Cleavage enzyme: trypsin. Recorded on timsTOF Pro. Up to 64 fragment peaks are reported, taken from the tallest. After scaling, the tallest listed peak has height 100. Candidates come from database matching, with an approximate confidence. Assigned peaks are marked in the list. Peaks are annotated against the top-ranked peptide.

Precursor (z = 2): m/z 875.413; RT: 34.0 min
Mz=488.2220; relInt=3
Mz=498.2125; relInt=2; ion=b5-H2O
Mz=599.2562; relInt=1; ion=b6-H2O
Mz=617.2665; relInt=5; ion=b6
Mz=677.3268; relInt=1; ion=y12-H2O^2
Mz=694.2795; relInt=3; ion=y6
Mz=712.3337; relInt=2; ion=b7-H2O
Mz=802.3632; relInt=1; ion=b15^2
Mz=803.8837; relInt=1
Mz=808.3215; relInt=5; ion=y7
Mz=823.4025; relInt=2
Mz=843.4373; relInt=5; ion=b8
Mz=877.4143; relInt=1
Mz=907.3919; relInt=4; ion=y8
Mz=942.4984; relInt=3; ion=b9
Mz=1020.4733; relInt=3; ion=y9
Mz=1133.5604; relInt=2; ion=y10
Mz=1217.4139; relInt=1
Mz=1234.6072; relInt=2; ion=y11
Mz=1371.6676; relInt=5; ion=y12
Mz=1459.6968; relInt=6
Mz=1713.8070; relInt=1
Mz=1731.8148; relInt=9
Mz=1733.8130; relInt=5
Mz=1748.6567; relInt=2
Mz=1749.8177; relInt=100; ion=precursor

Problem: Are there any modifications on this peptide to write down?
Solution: Yes, report carbamidomethylation on C12.

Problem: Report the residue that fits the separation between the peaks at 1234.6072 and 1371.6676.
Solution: The peaks are 137.0604 apart, matching histidine (H) with residue mass 137.0589.

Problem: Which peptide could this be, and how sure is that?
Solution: SGFSHTLLVNGC[Carbamidomethyl]TNDK
P(correct): 0.99